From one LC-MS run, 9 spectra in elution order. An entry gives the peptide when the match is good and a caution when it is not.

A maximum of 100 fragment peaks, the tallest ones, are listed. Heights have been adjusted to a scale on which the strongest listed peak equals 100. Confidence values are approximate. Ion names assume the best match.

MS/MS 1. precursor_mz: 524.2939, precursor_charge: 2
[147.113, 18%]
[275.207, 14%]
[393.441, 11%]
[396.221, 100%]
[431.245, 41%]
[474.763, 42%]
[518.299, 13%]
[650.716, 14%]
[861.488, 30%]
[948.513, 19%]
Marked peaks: 147.113: y1 +K; 275.207: y2 +K; 518.299: y4 +NE; 861.488: y7 +SQK; 431.245: y7^2; 948.513: y8 +S; 474.763: y8^2
Peptide call: VSSQKNEKK, 0.90

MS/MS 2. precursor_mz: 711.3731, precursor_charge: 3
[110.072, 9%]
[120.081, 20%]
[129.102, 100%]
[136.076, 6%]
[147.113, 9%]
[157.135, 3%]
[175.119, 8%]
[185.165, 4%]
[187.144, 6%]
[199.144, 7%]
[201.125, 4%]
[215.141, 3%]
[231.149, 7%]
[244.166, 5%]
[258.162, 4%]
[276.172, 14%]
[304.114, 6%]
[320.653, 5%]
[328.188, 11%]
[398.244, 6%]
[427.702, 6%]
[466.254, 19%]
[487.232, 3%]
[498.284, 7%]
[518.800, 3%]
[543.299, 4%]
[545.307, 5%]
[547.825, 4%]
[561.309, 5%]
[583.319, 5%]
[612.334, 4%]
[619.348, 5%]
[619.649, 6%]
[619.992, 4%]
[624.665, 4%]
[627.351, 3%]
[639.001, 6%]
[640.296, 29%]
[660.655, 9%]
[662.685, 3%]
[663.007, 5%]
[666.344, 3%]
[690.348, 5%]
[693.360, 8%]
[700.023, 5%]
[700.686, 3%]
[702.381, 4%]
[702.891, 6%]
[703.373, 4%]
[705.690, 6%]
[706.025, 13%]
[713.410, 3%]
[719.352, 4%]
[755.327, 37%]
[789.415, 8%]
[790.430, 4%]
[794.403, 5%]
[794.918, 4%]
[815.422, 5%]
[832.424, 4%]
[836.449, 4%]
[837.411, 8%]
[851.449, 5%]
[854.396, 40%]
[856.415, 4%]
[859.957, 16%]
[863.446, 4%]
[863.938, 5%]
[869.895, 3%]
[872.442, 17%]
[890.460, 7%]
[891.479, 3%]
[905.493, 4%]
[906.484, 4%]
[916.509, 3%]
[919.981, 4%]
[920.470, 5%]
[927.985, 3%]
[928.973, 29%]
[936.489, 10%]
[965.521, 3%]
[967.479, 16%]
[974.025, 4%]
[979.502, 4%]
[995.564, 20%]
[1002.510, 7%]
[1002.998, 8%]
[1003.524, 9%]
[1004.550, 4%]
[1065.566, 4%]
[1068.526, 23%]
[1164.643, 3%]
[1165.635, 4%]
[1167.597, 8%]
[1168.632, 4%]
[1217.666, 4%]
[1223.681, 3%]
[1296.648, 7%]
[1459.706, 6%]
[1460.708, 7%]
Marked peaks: no assignments
Peptide call: no confident match

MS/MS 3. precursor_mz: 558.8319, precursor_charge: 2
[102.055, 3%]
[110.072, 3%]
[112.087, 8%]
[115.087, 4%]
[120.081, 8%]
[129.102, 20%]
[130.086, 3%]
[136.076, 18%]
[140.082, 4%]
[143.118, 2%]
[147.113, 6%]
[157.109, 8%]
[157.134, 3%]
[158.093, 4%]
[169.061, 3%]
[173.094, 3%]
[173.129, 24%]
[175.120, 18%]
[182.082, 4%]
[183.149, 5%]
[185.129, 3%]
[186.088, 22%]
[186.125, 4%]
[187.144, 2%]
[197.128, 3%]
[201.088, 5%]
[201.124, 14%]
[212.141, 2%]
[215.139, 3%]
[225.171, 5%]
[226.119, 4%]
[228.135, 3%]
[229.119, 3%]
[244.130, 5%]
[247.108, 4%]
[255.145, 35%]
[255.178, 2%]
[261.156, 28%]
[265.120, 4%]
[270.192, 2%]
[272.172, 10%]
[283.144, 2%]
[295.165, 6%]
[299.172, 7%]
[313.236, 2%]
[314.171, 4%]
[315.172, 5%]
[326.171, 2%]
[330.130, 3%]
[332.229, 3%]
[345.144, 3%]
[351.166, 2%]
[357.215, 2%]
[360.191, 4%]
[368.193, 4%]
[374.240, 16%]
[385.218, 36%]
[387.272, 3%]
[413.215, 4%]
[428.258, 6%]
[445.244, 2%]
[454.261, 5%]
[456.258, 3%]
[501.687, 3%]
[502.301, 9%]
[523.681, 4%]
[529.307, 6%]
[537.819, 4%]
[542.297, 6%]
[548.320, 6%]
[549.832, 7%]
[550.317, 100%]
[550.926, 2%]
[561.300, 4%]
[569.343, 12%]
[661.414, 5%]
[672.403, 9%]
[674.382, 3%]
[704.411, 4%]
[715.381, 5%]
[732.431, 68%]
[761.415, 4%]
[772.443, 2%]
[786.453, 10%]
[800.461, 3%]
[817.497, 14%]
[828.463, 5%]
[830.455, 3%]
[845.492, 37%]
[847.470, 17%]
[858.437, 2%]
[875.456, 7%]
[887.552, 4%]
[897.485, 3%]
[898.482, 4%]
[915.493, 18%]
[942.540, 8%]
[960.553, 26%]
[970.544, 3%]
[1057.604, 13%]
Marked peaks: no assignments
Peptide call: no peptide assigned

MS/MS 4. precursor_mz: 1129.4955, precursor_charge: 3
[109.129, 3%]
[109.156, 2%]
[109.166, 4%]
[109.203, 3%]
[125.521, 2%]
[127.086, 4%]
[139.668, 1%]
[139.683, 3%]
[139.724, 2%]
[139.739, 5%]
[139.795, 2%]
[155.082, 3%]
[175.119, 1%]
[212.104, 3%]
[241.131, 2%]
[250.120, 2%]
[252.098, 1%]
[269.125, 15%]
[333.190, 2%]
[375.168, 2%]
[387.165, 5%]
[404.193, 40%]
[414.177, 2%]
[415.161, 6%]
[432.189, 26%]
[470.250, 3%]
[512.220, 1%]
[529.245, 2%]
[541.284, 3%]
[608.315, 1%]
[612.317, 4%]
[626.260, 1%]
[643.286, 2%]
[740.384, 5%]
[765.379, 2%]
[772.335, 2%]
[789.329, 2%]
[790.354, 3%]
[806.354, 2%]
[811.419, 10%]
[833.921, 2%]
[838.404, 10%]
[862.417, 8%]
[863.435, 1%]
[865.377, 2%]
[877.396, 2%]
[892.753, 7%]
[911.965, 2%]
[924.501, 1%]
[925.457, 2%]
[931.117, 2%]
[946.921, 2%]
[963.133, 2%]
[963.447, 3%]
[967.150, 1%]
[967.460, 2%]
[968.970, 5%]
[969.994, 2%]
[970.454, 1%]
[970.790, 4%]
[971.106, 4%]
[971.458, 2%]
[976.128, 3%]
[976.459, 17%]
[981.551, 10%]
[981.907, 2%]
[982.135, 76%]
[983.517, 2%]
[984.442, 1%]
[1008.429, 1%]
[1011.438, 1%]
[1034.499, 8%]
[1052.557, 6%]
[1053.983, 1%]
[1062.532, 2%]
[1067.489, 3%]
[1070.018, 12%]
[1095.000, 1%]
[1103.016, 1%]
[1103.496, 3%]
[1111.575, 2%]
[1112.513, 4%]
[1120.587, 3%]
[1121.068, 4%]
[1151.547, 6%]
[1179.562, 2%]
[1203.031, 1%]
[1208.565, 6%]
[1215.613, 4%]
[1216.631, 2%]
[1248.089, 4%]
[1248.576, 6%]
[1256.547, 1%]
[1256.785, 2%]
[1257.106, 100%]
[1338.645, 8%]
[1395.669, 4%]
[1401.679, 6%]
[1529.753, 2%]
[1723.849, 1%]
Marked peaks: no assignments
Peptide call: none found

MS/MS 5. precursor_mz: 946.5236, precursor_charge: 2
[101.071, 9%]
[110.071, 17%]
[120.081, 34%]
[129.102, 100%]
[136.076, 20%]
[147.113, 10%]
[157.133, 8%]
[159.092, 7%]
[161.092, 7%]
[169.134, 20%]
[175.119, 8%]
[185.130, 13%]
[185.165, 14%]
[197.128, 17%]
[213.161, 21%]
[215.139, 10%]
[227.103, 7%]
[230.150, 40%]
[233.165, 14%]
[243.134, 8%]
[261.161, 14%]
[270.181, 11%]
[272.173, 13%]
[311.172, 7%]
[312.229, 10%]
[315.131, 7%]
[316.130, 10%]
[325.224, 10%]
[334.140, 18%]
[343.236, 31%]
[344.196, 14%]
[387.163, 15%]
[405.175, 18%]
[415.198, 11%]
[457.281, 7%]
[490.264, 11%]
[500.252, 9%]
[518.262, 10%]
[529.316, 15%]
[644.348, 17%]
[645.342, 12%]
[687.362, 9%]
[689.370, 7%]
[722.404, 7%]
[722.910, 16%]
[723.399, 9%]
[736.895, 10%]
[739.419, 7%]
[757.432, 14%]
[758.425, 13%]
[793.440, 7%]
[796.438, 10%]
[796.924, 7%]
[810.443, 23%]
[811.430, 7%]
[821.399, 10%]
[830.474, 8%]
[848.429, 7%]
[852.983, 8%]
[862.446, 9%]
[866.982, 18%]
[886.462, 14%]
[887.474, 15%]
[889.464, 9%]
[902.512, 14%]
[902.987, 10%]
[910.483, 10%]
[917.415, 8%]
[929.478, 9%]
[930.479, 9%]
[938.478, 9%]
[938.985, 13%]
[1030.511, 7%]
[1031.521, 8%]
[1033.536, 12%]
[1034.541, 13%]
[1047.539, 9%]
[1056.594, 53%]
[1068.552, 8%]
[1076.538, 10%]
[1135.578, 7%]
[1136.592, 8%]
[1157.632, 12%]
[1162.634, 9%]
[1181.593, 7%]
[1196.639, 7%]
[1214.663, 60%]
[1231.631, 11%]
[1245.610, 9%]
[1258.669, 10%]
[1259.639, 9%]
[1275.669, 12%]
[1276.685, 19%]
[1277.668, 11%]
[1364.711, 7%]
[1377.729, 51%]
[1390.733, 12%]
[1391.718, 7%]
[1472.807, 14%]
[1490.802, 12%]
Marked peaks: no assignments
Peptide call: none found

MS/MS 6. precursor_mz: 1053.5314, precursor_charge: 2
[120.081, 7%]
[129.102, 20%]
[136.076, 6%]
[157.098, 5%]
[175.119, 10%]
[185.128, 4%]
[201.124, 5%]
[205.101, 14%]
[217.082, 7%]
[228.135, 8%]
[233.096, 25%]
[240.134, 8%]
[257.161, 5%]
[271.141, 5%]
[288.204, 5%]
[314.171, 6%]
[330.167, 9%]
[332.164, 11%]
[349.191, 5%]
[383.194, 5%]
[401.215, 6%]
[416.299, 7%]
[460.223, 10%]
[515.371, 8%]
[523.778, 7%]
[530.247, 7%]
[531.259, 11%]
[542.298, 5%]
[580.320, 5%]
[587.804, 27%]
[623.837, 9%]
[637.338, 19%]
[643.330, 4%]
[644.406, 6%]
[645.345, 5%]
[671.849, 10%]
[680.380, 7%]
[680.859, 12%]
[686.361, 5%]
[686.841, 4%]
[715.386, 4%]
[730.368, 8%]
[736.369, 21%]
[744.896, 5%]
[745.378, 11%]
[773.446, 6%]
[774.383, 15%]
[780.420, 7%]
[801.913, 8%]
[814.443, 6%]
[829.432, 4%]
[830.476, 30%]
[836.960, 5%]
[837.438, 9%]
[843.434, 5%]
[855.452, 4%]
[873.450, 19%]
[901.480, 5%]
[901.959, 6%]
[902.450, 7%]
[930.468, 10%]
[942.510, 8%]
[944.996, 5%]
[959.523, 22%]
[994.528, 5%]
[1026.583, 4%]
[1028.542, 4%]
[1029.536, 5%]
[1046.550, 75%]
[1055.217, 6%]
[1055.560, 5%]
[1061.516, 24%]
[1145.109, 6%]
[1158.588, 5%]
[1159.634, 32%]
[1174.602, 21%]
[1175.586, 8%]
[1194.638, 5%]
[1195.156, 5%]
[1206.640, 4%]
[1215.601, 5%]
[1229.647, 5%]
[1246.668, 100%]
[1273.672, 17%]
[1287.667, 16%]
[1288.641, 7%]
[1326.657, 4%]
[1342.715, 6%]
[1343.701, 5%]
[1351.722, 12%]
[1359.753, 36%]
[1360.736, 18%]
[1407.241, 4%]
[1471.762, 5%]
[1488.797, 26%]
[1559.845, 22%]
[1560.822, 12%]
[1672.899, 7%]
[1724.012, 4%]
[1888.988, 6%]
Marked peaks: no assignments
Peptide call: unassigned

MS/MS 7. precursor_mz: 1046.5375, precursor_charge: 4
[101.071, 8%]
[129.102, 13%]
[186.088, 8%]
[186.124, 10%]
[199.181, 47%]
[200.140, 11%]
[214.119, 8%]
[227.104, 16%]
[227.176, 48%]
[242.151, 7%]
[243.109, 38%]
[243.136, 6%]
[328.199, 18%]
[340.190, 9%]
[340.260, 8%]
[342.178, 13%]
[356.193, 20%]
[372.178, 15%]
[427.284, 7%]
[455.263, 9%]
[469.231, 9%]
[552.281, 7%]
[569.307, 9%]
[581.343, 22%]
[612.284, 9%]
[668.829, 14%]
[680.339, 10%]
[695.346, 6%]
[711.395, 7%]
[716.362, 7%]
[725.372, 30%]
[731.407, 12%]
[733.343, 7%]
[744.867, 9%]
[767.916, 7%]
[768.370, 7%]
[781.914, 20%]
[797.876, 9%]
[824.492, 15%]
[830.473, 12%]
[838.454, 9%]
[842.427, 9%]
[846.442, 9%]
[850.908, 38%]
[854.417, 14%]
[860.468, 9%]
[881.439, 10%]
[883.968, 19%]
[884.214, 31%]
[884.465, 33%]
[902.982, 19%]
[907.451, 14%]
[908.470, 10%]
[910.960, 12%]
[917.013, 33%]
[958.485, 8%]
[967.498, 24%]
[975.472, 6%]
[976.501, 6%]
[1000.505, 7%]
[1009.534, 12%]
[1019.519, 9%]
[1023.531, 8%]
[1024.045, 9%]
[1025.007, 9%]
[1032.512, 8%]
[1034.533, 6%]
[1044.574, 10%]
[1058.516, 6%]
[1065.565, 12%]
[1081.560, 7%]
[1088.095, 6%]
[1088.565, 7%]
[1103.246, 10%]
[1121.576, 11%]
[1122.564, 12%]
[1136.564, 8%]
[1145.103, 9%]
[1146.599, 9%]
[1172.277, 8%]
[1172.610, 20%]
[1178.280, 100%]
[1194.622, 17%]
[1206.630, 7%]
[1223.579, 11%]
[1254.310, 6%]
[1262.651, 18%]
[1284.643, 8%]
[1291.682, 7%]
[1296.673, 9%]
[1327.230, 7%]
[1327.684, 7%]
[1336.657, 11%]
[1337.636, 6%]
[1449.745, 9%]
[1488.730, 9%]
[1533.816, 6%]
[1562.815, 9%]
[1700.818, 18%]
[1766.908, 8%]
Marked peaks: no assignments
Peptide call: not identified

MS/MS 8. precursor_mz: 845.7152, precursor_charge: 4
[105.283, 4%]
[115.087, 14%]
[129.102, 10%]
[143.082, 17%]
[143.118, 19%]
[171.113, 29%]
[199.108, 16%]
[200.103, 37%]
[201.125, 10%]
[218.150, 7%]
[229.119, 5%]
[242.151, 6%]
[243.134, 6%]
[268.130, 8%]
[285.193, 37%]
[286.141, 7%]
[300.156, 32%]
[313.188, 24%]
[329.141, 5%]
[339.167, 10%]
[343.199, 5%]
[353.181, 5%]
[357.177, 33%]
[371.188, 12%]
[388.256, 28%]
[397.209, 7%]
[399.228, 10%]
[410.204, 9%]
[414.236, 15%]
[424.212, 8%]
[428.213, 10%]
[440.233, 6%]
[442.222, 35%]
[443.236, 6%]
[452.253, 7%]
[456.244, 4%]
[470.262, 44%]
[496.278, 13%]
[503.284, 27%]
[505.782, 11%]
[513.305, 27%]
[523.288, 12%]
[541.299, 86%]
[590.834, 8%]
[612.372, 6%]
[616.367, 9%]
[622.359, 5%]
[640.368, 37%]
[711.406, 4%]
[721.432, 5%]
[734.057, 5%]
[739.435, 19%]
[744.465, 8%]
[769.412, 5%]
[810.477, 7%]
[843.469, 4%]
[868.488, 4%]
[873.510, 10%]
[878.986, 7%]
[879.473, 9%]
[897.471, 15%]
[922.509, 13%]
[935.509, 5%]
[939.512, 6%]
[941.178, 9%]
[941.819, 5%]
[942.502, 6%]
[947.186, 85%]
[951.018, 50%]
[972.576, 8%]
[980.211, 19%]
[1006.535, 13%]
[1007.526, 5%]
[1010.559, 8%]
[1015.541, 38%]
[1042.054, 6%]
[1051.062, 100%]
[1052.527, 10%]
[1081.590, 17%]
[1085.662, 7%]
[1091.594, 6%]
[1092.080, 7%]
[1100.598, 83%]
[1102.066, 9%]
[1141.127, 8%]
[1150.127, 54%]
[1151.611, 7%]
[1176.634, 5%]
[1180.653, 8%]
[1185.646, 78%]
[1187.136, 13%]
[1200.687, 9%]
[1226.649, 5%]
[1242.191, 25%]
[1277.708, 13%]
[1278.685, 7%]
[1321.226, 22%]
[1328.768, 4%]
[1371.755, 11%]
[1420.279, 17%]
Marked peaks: no assignments
Peptide call: none found
Some peaks fit a peptide that may have been co-isolated: AAGLEVPTSAIAVVAEGSADELKDLVEKLNGLKA (4+, m/z 845.47): 143.082: b2; 200.103: b3; 218.150: y2; 313.188: b4; 388.256: y4; 541.299: b6; 897.471: b10; 1081.590: b12; 1180.653: b13

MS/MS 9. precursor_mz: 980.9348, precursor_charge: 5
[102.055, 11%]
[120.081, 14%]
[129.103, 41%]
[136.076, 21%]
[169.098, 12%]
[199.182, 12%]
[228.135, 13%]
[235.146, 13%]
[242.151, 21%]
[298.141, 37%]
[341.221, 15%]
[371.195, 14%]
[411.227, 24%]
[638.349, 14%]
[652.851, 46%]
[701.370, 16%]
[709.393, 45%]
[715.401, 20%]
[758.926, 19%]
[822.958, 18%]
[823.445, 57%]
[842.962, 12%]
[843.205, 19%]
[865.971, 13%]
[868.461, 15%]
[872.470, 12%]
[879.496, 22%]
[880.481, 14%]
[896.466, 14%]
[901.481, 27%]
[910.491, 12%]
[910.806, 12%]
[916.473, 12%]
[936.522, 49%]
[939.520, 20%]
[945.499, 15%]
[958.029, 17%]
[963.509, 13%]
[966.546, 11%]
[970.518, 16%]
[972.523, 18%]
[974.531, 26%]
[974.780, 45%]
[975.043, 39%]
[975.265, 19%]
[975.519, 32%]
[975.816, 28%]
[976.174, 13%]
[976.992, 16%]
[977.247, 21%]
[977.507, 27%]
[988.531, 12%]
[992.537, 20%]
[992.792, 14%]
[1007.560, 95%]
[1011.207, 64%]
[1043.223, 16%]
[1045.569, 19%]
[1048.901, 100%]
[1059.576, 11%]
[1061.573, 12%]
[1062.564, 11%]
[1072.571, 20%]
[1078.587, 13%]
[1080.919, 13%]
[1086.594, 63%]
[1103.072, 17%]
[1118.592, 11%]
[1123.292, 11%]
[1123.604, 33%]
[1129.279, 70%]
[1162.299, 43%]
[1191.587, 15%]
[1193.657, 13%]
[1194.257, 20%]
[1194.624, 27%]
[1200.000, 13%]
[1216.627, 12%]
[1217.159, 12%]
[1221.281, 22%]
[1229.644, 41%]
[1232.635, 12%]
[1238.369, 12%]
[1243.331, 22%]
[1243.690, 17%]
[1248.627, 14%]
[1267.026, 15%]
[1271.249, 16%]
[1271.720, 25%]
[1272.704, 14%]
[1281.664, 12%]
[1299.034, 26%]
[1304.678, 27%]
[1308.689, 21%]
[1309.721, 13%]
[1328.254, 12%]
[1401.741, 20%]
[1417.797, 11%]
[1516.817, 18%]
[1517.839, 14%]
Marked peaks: no assignments
Peptide call: no confident match

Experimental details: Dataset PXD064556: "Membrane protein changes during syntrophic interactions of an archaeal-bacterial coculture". The study's record names Nitratidesulfovibrio vulgaris str. Hildenborough and Methanococcus maripaludis S2. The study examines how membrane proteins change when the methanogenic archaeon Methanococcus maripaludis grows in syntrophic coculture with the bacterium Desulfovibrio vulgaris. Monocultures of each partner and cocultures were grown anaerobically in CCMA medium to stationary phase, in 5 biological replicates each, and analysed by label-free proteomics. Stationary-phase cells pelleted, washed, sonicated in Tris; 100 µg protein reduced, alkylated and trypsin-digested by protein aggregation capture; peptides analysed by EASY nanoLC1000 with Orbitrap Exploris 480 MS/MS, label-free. Recorded for this sample: treatment: monoculture; material: whole cells; medium: CCMA medium, anaerobic, 37 °C; time: stationary phase. Enzyme used for proteolysis: trypsin. Measured on Orbitrap Exploris 480 (HCD).